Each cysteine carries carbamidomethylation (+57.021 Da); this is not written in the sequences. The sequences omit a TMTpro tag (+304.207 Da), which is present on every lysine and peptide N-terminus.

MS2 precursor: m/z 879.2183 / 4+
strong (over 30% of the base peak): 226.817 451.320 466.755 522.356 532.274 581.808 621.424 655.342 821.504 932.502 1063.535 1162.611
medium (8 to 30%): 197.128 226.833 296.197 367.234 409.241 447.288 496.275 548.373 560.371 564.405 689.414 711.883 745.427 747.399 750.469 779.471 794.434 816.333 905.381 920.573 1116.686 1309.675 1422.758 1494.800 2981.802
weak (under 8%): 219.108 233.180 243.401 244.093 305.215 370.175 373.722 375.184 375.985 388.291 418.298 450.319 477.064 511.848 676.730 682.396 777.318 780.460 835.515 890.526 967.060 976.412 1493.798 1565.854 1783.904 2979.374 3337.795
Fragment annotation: 451.320: y1+ +K; 522.356: y2+ +A; 621.424: y3+ +V; 750.469: y4+ +E; 821.504: y5+ +A; 920.573: y6+ +V; 1116.686: y8+ +PV; 447.288: b2+ +AA; 560.371: b3+ +L; 689.414: b4+ +E; 932.502: b7+ +GAD; 1063.535: b8+ +M; 1162.611: b9+ +V; 1309.675: b10+ +F; 1422.758: b11+ +I; 1493.798: b12+ +A; 197.128: int. PV; 244.093: int. GAD; 296.197: int. PVV; 367.234: int. APVV; 496.275: int. PVVAE; 305.215: whole tag
Ranking:
1) AALEGADMVFIAAGM(ox)GGGTGTGAAPVVAEVAK [99%]
Precursor mass error: -1.8 ppm
Backbone bonds with an ion: 16 of 31
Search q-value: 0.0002
Stretches of unproven order: A1-A2, G5-D7, A13-A24, P25-V26

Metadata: The peptides result from digestion with trypsin. MS used: Orbitrap Fusion Lumos.